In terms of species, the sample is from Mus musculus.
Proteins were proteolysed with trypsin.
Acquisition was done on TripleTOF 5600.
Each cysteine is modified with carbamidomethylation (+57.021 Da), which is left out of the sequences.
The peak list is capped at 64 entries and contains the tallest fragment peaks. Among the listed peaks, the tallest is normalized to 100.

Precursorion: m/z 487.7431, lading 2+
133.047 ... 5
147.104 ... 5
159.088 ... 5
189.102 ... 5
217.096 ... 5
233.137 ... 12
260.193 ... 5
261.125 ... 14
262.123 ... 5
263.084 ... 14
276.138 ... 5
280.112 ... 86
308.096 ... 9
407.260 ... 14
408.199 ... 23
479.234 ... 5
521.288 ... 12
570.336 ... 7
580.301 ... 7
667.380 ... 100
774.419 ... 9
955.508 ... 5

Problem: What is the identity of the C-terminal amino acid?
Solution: Lysine (K)

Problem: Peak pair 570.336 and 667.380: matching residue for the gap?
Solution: The residue matching the gap of 97.044 is proline (P), residue mass 97.053.

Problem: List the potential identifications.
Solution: CFPYFLK
Est. probability: 0.99
Lower-ranked matches: none

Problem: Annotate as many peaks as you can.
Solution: 260.193 y2; 261.125 internal-PY; 280.112 a2; 407.260 y3; 479.234 p-NH3 2+; 570.336 y4; 667.380 y5